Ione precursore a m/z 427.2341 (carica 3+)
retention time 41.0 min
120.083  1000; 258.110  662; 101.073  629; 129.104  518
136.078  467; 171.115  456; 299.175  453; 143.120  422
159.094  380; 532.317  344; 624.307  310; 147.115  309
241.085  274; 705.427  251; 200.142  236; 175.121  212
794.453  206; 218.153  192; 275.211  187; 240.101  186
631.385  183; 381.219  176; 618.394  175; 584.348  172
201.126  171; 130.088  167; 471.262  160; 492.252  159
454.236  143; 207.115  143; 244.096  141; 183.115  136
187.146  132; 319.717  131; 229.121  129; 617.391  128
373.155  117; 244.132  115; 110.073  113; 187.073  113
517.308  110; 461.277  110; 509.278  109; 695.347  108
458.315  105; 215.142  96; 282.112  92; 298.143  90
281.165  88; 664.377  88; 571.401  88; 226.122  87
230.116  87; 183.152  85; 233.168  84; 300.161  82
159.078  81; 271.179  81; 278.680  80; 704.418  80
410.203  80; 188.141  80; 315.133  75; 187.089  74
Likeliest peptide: LDAWYVAADKK [very strong, 99%]
Modifications: none
Molecular formula: C60H90N14O17
Theoretical neutral mass: 1278.6608 Da
Precursor mass error: +15.3 ppm
Matched intensity: 32%
Residues whose order the peaks leave open: L1-D2, A8-D9
Peak annotations: 129.104 y1-H2O, 130.088 y1-NH3, 136.078 immonium Y, 147.115 y1, 159.094 immonium W, 201.126 a2, 229.121 b2, 258.110 AAD internal, 275.211 y2, 300.161 b3, 373.155 DAW internal, 461.277 y4, 532.317 y5, 631.385 y6, 794.453 y7
Likely co-fragmented peptide: NLKDIADQYAK, charge 3, m/z 426.90; its peaks: 218.153 y2, 381.219 y3, 471.262 b4, 509.278 y4, 584.348 b5, 624.307 y5, 695.347 y6

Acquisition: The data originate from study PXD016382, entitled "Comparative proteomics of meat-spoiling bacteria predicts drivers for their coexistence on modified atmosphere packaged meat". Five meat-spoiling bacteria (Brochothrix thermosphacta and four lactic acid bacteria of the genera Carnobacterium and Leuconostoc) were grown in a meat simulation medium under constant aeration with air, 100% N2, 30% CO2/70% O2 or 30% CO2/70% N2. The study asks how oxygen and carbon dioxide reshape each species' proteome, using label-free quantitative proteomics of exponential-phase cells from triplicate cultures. Sample conditions: material: bacterial cells; medium: meat simulation medium; time: exponential growth phase. Proteins were cut into peptides with trypsin. Precursors were fragmented using HCD; instrument: Q Exactive HF-X.